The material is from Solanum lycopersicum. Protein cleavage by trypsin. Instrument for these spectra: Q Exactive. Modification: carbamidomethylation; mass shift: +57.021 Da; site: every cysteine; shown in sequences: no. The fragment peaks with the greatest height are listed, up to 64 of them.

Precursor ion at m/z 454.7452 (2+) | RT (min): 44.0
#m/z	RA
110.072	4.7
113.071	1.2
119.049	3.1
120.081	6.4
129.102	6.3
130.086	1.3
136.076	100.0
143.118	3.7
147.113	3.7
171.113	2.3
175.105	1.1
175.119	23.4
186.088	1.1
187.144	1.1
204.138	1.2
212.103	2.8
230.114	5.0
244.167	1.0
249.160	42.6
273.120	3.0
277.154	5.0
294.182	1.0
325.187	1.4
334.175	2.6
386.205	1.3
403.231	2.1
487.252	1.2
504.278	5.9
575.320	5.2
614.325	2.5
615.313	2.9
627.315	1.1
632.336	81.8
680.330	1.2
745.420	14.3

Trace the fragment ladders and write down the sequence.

With m/z 454.7452 and charge 2+, the precursor has a neutral mass of 907.476 Da.

y ladder, read from the C-terminal end, beginning with water plus a proton (19.018):
y1 175.119: +156.101 = R
y3 403.231: +228.112 = a gap (could be D + L/I, or E + V, or M + P, in either order)
y4 504.278: +101.047 = T
y5 575.320: +71.042 = A
y6 632.336: +57.016 = G
y7 745.420: +113.084 = L/I
What is left from the last y ion to MH+: 163.06 = Y

Here is the b series, read from the N-terminus and starting from a proton (1.007):
b2 277.154: +276.147 = a gap (could be L/I + Y, in either order)
b3 334.175: +57.021 = G

Together the steps give YLGAT[228.112 Da]R, with each open stretch written as its mass. L = Leu or Ile.

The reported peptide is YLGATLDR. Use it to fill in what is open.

Gap 228.112 -> LD (228.111)
The whole peptide comes to 907.476 Da, against 907.476 measured.

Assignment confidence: 99%
Fragment assignments: {"175.119": "y1", "403.231": "y3", "504.278": "y4", "575.320": "y5", "632.336": "y6", "745.420": "y7", "277.154": "b2", "334.175": "b3", "273.120": "y2-NH3", "386.205": "y3-NH3", "487.252": "y4-NH3", "614.325": "y6-H2O", "615.313": "y6-NH3", "249.160": "a2", "143.118": "int. LG-CO", "171.113": "int. LG", "212.103": "int. GAT-H2O", "230.114": "int. GAT", "136.076": "imm. Y"}